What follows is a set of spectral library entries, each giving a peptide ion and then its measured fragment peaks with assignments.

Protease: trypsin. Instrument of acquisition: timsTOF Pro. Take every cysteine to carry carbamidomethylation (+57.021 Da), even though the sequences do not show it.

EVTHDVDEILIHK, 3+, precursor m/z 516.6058
* 253.09  11 "int HD"
* 266.16  12 "y2-H2O"
* 284.17  36 "y2"
* 312.15  8 "b3-H2O"
* 315.17  7
* 322.53  7
* 352.16  7
* 354.14  30 "int THD"
* 397.26  27 "y3"
* 403.21  8
* 421.21  8
* 425.24  11 "y7-H2O++"
* 449.21  14 "b4-H2O"
* 450.21  14
* 460.17  8
* 467.19  26 "int HDVD"
* 510.34  54 "y4"
* 564.24  73 "b5-H2O"
* 582.25  12 "b5"
* 596.23  12
* 623.42  28 "y5"
* 635.31  25
* 651.28  7
* 663.31  41 "b6-H2O"
* 681.32  19 "b6"
* 693.39  7
* 697.28  15
* 722.39  9
* 731.35  15
* 734.45  12 "y6-H2O"
* 753.46  10
* 778.33  100 "b7-H2O"
* 796.34  30 "b7"
* 867.49  13 "y7"
* 879.38  11
* 905.43  11
* 907.37  32 "b8-H2O"
* 923.45  11
* 925.39  25 "b8"
* 935.48  8
Posterior probability: 99%

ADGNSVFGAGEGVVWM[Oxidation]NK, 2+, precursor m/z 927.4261
* 408.19  9 "y3"
* 427.15  8 "b5-H2O"
* 428.14  5 "b5-NH3"
* 445.16  13 "b5"
* 481.20  7
* 499.21  14
* 508.20  11
* 516.24  14 "a6"
* 526.22  29 "b6-H2O"
* 530.27  14 "y4-CH4SO"
* 544.23  23 "b6"
* 594.27  66 "y4"
* 628.27  5
* 646.28  7
* 654.26  6
* 673.28  23
* 691.30  15 "b7"
* 693.34  30 "y5"
* 730.30  9 "b8-H2O"
* 748.31  6 "b8"
* 801.35  5 "b9-H2O"
* 819.36  12 "b9"
* 849.43  17 "y7"
* 875.48  7
* 978.46  9 "y8"
* 1035.49  40 "y9"
* 1106.53  13 "y10"
* 1163.54  32 "y11"
* 1242.56  7 "b14-H2O"
* 1246.63  7
* 1310.61  36 "y12"
* 1393.80  20
* 1409.67  12 "y13"
* 1612.77  8
* 1771.82  7
* 1835.83  31
* 1835.86  12
* 1853.73  7
* 1853.84  100 "prec"
* 1855.92  10
Posterior probability: 99%